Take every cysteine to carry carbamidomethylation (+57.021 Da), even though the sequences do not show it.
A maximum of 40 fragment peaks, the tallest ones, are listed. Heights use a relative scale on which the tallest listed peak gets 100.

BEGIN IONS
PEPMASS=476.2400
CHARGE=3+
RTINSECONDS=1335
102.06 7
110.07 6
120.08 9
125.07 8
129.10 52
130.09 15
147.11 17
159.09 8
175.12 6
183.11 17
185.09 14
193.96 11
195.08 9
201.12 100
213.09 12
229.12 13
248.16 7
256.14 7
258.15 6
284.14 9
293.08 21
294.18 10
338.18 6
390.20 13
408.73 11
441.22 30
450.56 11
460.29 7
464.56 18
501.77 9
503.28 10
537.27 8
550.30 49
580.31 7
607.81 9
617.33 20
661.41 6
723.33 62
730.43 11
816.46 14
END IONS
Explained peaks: y1 +K at 147.11, y3 +NE at 390.20, y4 +L at 503.28, y5 +N at 617.33, y7 +AK at 816.46, y7 2+ at 408.73, y8 2+ +W at 501.77, y9 2+ +P at 550.30, y10 2+ +D at 607.81, b2 +N(deam)P at 213.09, y1-H2O at 129.10, y1-NH3 at 130.09, y2-H2O at 258.15, b2-H2O at 195.08, a2 at 185.09, imm. E at 102.06, imm. W at 159.09
Sequences that fit: {"N(deam)PDPWAKNLNEK": "90%", "NPDPWAKNLNEK isolated at M+1": "10%"}
Calculated mass: 1425.6888 Da
Precursor error: +6.5 ppm
Bond coverage: 8 of 11
Protein's organism: Homo sapiens
Precursor neutral mass: 1425.698 Da

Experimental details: The sample derives from Homo sapiens. Sample conditions: material: blood plasma; clinical group: obesity; extract: undepleted plasma digest. Protease used: trypsin. How were the ions fragmented? By HCD.